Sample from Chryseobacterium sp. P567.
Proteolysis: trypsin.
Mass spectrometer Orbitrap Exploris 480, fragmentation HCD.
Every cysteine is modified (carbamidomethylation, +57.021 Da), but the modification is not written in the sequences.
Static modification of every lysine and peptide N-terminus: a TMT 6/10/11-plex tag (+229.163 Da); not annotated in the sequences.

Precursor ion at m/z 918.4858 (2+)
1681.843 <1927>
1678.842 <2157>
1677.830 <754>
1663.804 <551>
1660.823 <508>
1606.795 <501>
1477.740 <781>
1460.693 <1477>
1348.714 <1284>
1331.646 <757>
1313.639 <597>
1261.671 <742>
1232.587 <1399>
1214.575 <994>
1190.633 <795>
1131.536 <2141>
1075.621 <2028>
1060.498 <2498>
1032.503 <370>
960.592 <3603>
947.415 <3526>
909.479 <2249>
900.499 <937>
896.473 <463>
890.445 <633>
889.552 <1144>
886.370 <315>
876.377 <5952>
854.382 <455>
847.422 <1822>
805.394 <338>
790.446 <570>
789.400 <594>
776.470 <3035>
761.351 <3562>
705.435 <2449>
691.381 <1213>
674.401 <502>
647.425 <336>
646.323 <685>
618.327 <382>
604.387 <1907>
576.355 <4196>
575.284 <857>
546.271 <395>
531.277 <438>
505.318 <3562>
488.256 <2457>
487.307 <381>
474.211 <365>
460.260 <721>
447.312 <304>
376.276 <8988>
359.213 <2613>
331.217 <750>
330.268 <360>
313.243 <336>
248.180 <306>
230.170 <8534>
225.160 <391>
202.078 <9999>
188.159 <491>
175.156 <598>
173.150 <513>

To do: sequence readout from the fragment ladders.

Neutral mass 1834.957 Da (precursor m/z 918.4858, 2+).

y fragments, read from the C-terminus, starting with one water and one proton (19.018):
y1 376.276: +357.258 = K(+229.16)
y2 505.318: +129.042 = E
y3 604.387: +99.069 = V
y4 705.435: +101.048 = T
y5 776.470: +71.035 = A
y6 889.552: +113.082 = L/I
y7 960.592: +71.040 = A
y8 1075.621: +115.029 = D
y10 1261.671: +186.050 = a gap consistent with A + D, or E + G
y11 1348.714: +87.043 = S
What is left from the last y ion to MH+: 487.25 = tentatively E + E, after taking off the terminal +229.16

Stepping through the b ions from the N-terminus, beginning from a proton (1.007):
b1 359.213: +358.206 = E with the terminal +229.16
b2 488.256: +129.043 = E
b3 575.284: +87.028 = S
b4 646.323: +71.039 = A
b5 761.351: +115.028 = D
b6 876.377: +115.026 = D
b7 947.415: +71.038 = A
b8 1060.498: +113.083 = L/I
b9 1131.536: +71.038 = A
b10 1232.587: +101.051 = T
b11 1331.646: +99.059 = V
b12 1460.693: +129.047 = E
Gap between the last b ion and the whole peptide (MH+, less water): 357.26 = K(+229.16)

Calculated mass 1834.957 Da; matched peptide EESADDALATVEK. Caveat: nothing in these steps tells L from I.

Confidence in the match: 99%
Labelled peaks:
  230.170 tag ion
  331.217 a1+
  359.213 b1+
  376.276 y1+
  460.260 a2+
  487.307 y2-H2O+
  488.256 b2+
  505.318 y2+
  575.284 b3+
  604.387 y3+
  618.327 a4+
  646.323 b4+
  705.435 y4+
  761.351 b5+
  776.470 y5+
  876.377 b6+
  889.552 y6+
  909.479 p-H2O++
  947.415 b7+
  960.592 y7+
  1032.503 a8+
  1060.498 b8+
  1075.621 y8+
  1131.536 b9+
  1214.575 b10-H2O+
  1232.587 b10+
  1261.671 y10+
  1313.639 b11-H2O+
  1331.646 b11+
  1348.714 y11+
  1460.693 b12+